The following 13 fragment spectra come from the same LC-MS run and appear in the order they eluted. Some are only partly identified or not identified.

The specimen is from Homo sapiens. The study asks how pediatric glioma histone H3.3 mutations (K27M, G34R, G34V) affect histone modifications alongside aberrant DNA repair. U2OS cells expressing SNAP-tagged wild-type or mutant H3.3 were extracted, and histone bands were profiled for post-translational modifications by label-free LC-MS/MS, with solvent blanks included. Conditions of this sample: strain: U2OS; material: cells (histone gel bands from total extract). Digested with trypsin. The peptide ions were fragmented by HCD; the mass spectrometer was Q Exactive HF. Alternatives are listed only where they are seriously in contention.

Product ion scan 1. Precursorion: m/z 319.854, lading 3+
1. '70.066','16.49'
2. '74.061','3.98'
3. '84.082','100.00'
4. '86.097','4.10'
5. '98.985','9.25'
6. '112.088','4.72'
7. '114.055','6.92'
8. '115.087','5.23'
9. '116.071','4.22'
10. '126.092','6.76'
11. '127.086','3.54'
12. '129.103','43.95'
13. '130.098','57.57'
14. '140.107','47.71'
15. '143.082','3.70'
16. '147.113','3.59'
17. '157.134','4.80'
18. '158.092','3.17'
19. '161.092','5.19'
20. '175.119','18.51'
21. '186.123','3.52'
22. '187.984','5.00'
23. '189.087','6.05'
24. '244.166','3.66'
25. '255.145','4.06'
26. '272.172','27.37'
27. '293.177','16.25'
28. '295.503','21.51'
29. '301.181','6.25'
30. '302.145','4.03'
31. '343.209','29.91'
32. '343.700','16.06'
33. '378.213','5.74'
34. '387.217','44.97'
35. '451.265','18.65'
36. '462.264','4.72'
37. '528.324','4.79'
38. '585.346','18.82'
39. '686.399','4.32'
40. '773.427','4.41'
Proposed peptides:
* K[+56.0262]STGGKAPR [moderate, 80%]
* [+56.0262]-KSTGGKAPR [very low, 10%]
Too few site-determining ions to place the modification firmly.
Assignments (top candidate): 84.08 = Imm-K-NH3; 387.22 = y8(2+); 343.21 = y3; 272.17 = y2; 585.35 = y6; 175.12 = y1; 70.07 = Imm-P; 293.18 = y6(2+); 378.21 = y8-H2O(2+); 157.13 = a1; 528.32 = y5; 112.09 = Imm-R-NH3; 773.43 = y8; 686.40 = y7; 255.15 = y2-NH3; 74.06 = Imm-T; 244.17 = a2; 158.09 = y1-NH3

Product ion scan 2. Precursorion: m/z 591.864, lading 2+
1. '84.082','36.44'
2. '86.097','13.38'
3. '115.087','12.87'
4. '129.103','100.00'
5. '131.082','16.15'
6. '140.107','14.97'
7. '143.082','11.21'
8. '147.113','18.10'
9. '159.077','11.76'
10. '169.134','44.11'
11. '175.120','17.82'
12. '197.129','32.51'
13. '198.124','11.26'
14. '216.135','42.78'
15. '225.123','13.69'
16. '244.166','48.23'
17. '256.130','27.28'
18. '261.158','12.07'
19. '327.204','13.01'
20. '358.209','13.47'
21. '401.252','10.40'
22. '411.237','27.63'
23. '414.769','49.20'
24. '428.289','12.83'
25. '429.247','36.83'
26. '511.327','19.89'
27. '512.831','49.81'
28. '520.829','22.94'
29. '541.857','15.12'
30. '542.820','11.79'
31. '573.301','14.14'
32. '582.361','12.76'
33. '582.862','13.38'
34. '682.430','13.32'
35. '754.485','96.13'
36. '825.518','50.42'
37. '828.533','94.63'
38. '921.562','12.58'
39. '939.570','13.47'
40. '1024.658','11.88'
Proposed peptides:
* AASKAPTKK[+56.0262]PK [high, 90%]
Elemental formula: C53H95N15O15 | Monoisotopic mass: 1181.7132 Da | Matched intensity: 52% | Protein: Histone H1.0 (H1-0, P07305) | Order not fixed by the main ion series: S3-K4, P6-K8
Assignments: 129.10 = y1-H2O; 754.49 = y6; 825.52 = y7; 244.17 = y2; 429.25 = b5; 84.08 = Imm-K-NH3; 411.24 = b5-H2O; 520.83 = y9(2+); 511.33 = int(PTKK[+56.0262]); 147.11 = y1; 358.21 = b4; 939.57 = b9; 582.86 = parent-H2O(2+); 327.20 = int(PTK); 115.09 = a2; 428.29 = y3; 921.56 = b9-H2O; 143.08 = b2; 401.25 = a5

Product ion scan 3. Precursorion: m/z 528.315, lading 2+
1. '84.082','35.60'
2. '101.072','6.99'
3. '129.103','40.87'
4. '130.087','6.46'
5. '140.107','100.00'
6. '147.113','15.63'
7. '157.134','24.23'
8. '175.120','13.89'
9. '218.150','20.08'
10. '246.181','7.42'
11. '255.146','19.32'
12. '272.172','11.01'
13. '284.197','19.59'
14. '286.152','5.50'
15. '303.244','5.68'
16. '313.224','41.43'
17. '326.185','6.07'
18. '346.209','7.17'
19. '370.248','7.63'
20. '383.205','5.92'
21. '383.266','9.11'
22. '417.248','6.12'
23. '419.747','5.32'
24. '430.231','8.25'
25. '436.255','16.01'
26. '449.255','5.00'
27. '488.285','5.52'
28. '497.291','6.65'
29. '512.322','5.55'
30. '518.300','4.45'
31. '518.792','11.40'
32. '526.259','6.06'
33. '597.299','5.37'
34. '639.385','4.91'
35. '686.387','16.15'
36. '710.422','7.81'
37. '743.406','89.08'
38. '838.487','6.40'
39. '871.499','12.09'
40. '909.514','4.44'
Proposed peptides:
* K[+56.0262]KGPTAAQAK [moderate, 80%]
* [+56.0262]-KKGPTAAQAK [very low, 10%]
Too few site-determining ions to place the modification firmly.
Protein: Endothelial differentiation-related factor 1 (EDF1, O60869)
Assignments (top candidate): 743.41 = y8; 313.22 = b2; 129.10 = y1-H2O; 84.08 = Imm-K-NH3; 157.13 = a1; 218.15 = y2; 686.39 = y7; 436.26 = y9(2+); 147.11 = y1; 871.50 = y9; 710.42 = b7; 370.25 = b3; 346.21 = y3; 101.07 = Imm-Q; 130.09 = y1-NH3; 838.49 = b8; 417.25 = y4; 488.29 = y5; 419.75 = b8(2+); 639.39 = b6; 909.51 = b9

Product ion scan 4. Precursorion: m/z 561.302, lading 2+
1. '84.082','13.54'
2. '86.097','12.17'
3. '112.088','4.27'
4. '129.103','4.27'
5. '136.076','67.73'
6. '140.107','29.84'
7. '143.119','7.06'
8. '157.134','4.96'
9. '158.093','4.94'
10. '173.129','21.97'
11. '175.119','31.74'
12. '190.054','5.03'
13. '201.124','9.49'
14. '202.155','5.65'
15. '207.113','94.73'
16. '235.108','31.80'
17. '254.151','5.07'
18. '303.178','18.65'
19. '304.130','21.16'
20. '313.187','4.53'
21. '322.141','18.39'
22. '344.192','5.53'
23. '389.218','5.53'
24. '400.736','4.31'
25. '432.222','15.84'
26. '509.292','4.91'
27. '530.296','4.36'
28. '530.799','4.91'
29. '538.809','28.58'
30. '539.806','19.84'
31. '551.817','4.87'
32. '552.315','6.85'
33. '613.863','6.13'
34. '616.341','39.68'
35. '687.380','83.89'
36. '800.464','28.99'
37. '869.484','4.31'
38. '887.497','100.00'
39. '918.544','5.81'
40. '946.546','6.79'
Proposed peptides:
* AYSLAK[+56.0262]EQR [high, 90%]
Elemental formula: C49H80N14O16 | Monoisotopic mass: 1120.5877 Da | Matched intensity: 78% | Protein: E3 ubiquitin-protein ligase CHIP (STUB1, Q9UNE7) | Order not fixed by the main ion series: A1-Y2
Assignments: 887.50 = y7; 207.11 = a2; 687.38 = y5; 136.08 = Imm-Y; 616.34 = y4; 235.11 = b2; 175.12 = y1; 800.46 = y6; 173.13 = int(SL-CO); 304.13 = b3-H2O; 303.18 = y2; 322.14 = b3; 432.22 = y3; 86.10 = Imm-L/I; 201.12 = int(SL); 344.19 = y5(2+); 158.09 = y1-NH3; 400.74 = y6(2+); 869.48 = y7-H2O; 112.09 = Imm-R-NH3

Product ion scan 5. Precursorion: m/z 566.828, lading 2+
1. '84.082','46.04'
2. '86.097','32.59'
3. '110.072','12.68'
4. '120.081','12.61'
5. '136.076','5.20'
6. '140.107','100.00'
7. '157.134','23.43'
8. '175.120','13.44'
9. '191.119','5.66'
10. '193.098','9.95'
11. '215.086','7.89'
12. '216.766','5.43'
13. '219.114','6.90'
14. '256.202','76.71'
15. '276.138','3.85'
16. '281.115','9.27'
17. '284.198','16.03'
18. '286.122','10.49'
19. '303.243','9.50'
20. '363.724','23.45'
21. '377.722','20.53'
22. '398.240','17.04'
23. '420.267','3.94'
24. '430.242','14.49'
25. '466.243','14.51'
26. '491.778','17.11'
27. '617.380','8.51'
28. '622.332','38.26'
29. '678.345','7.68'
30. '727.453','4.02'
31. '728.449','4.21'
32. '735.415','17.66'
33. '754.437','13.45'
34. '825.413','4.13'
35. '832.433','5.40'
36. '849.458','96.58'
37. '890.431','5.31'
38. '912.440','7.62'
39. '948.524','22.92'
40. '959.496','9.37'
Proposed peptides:
* K[+56.0262]VNLGVGAYR [high, 90%]
Elemental formula: C51H85N15O14 | Monoisotopic mass: 1131.6400 Da | Matched intensity: 50% | Protein: Aspartate aminotransferase, cytoplasmic (GOT1, P17174) | Order not fixed by the main ion series: G5-V6, G7-Y9
Assignments: 849.46 = y8; 256.20 = a2; 622.33 = y6; 86.10 = Imm-L/I; 157.13 = a1; 948.52 = y9; 735.42 = y7; 398.24 = b3; 284.20 = b2; 466.24 = y4; 175.12 = y1; 832.43 = y8-NH3; 136.08 = Imm-Y

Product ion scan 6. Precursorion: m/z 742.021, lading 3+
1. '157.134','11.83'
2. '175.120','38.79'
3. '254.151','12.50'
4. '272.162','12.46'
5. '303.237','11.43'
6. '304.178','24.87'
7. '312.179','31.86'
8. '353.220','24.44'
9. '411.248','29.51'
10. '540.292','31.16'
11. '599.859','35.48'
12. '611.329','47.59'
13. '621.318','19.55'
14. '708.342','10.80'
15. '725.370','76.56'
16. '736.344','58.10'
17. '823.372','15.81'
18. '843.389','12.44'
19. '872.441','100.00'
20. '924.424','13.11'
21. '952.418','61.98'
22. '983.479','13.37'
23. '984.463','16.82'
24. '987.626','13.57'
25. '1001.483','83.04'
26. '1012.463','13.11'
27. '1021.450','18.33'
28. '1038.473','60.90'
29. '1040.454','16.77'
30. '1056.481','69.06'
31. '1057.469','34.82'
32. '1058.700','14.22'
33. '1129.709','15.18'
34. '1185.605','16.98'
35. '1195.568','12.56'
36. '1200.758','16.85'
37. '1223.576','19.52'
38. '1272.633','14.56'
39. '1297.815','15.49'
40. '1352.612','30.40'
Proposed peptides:
* RFPGYDSESK[+56.0262]EFNAEVHR [high, 90%]
Elemental formula: C98H142N28O32 | Monoisotopic mass: 2223.0345 Da | Matched intensity: 68% | Protein: Large ribosomal subunit protein uL18 (RPL5, P46777) | Order not fixed by the main ion series: R1-F2, P3-Y5
Assignments: 872.44 = y7; 1001.48 = y8; 725.37 = y6; 952.42 = b8; 736.34 = b6; 611.33 = y5; 175.12 = y1; 312.18 = y2; 540.29 = y4; 1352.61 = b11; 411.25 = y3; 304.18 = b2; 621.32 = b5; 1223.58 = b10; 1021.45 = b9-H2O; 1185.61 = y9; 984.46 = y8-NH3; 823.37 = b7; 1272.63 = y10; 983.48 = y8-H2O; 924.42 = a8; 254.15 = int(SK[+56.0262]-H2O); 272.16 = int(SK[+56.0262]); 708.34 = y6-NH3

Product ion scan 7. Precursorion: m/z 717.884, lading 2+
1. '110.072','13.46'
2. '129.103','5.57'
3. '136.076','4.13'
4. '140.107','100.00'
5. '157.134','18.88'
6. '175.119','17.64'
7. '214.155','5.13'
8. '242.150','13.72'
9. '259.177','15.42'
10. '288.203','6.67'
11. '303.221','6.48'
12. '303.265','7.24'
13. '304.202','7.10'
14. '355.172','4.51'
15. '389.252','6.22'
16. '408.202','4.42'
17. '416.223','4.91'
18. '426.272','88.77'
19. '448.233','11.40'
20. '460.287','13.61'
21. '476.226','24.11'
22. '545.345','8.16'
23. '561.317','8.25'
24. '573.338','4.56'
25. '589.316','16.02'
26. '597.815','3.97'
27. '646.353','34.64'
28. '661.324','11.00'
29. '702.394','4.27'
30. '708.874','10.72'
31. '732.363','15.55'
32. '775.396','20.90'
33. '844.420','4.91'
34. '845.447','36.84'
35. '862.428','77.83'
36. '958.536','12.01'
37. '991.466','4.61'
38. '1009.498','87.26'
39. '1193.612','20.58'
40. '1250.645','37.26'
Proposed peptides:
* K[+56.0262]GK[+56.0262]FSEGEATLR [moderate, 65%]
* [+56.0262]-KGK[+56.0262]FSEGEATLR [very low, 25%]
Too few site-determining ions to place the modification firmly.
Protein: Glutamine--tRNA ligase (QARS1, P47897)
Assignments (top candidate): 426.27 = b3; 1009.50 = y9; 862.43 = y8; 1250.65 = y11; 646.35 = y6; 775.40 = y7; 1193.61 = y10; 157.13 = a1; 175.12 = y1; 242.15 = b2; 460.29 = y4; 708.87 = parent-H2O(2+); 545.35 = a4; 288.20 = y2; 389.25 = y3; 214.16 = a2; 844.42 = y8-H2O; 573.34 = b4

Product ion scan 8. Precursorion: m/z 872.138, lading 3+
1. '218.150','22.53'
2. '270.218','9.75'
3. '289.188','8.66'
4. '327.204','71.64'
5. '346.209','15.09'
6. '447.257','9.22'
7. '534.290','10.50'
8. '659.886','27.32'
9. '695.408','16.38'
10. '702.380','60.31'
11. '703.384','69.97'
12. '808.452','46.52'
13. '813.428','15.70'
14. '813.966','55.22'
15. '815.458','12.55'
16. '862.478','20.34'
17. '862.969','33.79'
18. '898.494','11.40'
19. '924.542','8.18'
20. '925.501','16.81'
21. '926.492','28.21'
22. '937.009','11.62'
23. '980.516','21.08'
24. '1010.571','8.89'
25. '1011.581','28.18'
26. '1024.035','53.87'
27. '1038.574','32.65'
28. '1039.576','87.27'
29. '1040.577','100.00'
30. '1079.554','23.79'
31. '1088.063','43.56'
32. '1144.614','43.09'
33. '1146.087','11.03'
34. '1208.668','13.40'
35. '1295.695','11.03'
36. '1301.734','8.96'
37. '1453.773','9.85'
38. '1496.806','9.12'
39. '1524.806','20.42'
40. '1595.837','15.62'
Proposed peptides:
* AAK[+56.0262]LQSSQEPEAPPPRDVALLQGR [very low, 35%]
Assignments: 327.20 = b3; 1024.04 = y19(2+); 808.45 = y15(2+); 1088.06 = y20(2+); 1144.61 = y21(2+); 659.89 = y12(2+); 980.52 = y18(2+); 695.41 = y13(2+); 937.01 = y17(2+); 1301.73 = y12-NH3; 1010.57 = y9-NH3

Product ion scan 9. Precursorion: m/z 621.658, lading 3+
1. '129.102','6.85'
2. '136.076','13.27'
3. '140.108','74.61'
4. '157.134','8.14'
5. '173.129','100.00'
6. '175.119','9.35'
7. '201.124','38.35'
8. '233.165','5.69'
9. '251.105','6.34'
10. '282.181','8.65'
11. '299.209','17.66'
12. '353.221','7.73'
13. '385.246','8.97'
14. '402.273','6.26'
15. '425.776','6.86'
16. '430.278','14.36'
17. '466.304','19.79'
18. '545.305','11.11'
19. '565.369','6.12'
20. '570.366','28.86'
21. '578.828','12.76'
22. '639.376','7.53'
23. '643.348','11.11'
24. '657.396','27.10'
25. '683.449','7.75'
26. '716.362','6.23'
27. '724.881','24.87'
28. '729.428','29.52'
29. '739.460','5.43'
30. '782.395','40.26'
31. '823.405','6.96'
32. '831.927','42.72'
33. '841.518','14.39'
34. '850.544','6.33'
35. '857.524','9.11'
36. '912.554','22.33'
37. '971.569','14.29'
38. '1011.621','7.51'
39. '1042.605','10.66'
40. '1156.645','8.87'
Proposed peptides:
* SLVDYENANKALDK[+56.0262]AR [high, 85%]
Elemental formula: C80H131N23O28 | Monoisotopic mass: 1861.9534 Da | Matched intensity: 57% | Protein: Sorting nexin-6 (SNX6, Q9UNH7) | Order not fixed by the main ion series: S1-L2, A11-L12, K14-A15
Assignments: 173.13 = a2; 831.93 = y14(2+); 782.40 = y13(2+); 201.12 = b2; 729.43 = y6; 724.88 = y12(2+); 430.28 = y3; 971.57 = y8; 136.08 = Imm-Y; 578.83 = y10(2+); 545.31 = y4; 643.35 = y11(2+); 1042.61 = y9; 175.12 = y1; 857.52 = y7; 1156.65 = y10; 282.18 = b3-H2O; 716.36 = y12-NH3(2+)

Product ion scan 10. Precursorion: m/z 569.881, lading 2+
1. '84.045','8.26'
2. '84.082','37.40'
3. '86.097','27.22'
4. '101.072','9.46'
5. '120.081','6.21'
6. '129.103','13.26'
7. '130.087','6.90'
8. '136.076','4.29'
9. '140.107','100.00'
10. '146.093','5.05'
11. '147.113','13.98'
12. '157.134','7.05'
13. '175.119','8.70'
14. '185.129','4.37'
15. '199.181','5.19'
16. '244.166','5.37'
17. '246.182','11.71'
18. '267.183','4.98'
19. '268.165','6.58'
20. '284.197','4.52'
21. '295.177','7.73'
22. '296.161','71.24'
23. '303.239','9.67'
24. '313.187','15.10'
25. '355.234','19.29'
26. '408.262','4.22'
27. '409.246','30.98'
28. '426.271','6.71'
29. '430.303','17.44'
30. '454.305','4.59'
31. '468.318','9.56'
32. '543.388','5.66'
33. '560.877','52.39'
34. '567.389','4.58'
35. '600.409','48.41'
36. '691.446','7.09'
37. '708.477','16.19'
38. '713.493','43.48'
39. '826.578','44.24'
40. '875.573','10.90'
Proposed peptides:
* QK[+56.0262]LLGLK[+56.0262]VK [high, 90%]
Elemental formula: C54H99N13O13 | Monoisotopic mass: 1137.7485 Da | Matched intensity: 74% | Protein: Ubiquitin-like domain-containing CTD phosphatase 1 (UBLCP1, Q8WVY7) | Order not fixed by the main ion series: Q1-K2
Assignments: 296.16 = b2-NH3; 560.88 = parent-H2O(2+); 600.41 = y5; 826.58 = y7; 713.49 = y6; 84.08 = Imm-K-NH3; 409.25 = b3-NH3; 86.10 = Imm-L/I; 355.23 = b6(2+); 430.30 = y3; 313.19 = b2; 147.11 = y1; 129.10 = y1-H2O; 246.18 = y2; 875.57 = b7-H2O; 468.32 = int(K[+56.0262]LLG); 101.07 = a1; 84.05 = Imm-Q-NH3; 295.18 = b2-H2O; 691.45 = b6-H2O; 130.09 = y1-NH3; 426.27 = b3; 543.39 = y4; 454.31 = int(GLK[+56.0262]V); 284.20 = int(K[+56.0262]V); 408.26 = b3-H2O

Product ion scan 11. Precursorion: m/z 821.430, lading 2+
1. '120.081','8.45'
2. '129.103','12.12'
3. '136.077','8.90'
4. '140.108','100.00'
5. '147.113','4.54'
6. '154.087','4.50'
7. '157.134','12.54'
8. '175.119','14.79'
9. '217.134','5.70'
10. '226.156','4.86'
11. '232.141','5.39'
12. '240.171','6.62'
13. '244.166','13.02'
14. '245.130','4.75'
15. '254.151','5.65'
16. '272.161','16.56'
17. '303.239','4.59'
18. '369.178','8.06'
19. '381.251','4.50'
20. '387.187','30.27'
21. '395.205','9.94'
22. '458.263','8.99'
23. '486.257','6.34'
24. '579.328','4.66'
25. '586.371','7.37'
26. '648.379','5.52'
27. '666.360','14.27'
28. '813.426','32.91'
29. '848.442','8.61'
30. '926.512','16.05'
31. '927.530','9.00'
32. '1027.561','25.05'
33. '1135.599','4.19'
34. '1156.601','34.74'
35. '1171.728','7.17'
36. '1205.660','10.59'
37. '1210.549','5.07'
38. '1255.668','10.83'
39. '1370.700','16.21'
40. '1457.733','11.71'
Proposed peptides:
* K[+56.0262]SDVETIFSK[+56.0262]YGR [moderate, 80%]
* [+56.0262]-KSDVETIFSK[+56.0262]YGR [very low, 10%]
Too few site-determining ions to place the modification firmly.
Protein: RNA-binding protein Raly (RALY, Q9UKM9)
Assignments (top candidate): 1156.60 = y9; 813.43 = y6; 387.19 = b3; 1027.56 = y8; 272.16 = b2; 1370.70 = y11; 926.51 = y7; 175.12 = y1; 666.36 = y5; 244.17 = a2; 157.13 = a1; 1457.73 = y12; 1255.67 = y10; 395.21 = y3; 458.26 = a4; 136.08 = Imm-Y; 120.08 = Imm-F; 369.18 = b3-H2O; 486.26 = b4; 254.15 = b2-H2O; 232.14 = y2; 579.33 = y4

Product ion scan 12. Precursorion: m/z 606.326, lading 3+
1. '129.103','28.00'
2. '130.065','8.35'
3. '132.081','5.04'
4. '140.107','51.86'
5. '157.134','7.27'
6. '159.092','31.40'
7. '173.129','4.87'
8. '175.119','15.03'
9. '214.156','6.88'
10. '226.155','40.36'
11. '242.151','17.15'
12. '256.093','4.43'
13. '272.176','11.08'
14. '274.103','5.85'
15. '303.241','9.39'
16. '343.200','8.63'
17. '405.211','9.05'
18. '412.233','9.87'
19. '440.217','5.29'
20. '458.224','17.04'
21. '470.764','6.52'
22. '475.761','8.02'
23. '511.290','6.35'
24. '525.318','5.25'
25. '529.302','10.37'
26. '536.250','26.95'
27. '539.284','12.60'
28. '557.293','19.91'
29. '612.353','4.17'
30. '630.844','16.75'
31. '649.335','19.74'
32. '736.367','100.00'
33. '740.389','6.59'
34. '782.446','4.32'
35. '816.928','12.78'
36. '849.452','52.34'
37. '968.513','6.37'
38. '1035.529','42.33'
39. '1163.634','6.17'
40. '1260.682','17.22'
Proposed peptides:
* [+56.0262]-KGTDVPKWISIMTER [moderate, 65%]
* K[+56.0262]GTDVPKWISIMTER [very low, 25%]
Too few site-determining ions to place the modification firmly.
Assignments (top candidate): 736.37 = y6; 849.45 = y7; 1035.53 = y8; 226.16 = int(PK); 159.09 = Imm-W; 536.25 = y4; 557.29 = b5; 649.34 = y5; 1260.68 = y10; 242.15 = b2; 458.22 = b4; 630.84 = y10(2+); 175.12 = y1; 816.93 = y14(2+); 539.28 = b5-H2O; 529.30 = a5; 412.23 = int(PKW); 405.21 = y3; 343.20 = b3; 475.76 = b8-H2O(2+); 157.13 = a1; 214.16 = a2; 968.51 = b8; 1163.63 = y9; 274.10 = int(GTD); 440.22 = b4-H2O; 525.32 = int(PKWI); 256.09 = int(GTD-H2O); 782.45 = b7; 612.35 = int(PKWIS)

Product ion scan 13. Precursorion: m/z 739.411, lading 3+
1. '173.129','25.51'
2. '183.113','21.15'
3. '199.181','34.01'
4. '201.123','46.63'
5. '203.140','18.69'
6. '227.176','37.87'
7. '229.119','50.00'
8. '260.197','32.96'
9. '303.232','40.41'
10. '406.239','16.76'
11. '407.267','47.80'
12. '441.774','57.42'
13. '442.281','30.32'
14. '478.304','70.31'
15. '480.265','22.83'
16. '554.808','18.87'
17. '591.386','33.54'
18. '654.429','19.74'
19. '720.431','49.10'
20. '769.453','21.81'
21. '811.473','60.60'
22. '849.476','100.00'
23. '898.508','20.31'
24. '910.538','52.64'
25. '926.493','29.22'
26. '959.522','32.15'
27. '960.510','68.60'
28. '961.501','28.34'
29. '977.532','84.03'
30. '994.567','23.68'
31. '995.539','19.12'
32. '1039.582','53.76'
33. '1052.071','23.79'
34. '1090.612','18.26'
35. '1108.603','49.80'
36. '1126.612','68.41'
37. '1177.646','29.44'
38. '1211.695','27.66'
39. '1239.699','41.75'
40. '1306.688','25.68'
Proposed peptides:
* LDLERK[+56.0262]VESLQEEIAFLK [high, 90%]
Elemental formula: C100H166N24O32 | Monoisotopic mass: 2215.2100 Da | Matched intensity: 74% | Protein: Vimentin (VIM, P08670) | Order not fixed by the main ion series: L3-K6, L17-K18
Assignments: 849.48 = y7; 977.53 = y8; 478.30 = y4; 960.51 = y8-NH3; 1126.61 = b9; 811.47 = b6; 1039.58 = b8; 910.54 = b7; 229.12 = b2; 1108.60 = b9-H2O; 720.43 = y6; 407.27 = y3; 201.12 = a2; 1239.70 = b10; 591.39 = y5; 260.20 = y2; 959.52 = y8-H2O; 1177.65 = y10; 1211.70 = a10; 1306.69 = y11; 1052.07 = y17(2+); 994.57 = y16(2+); 480.27 = y8-H2O(2+); 554.81 = b9-H2O(2+); 1090.61 = y9; 406.24 = b6(2+)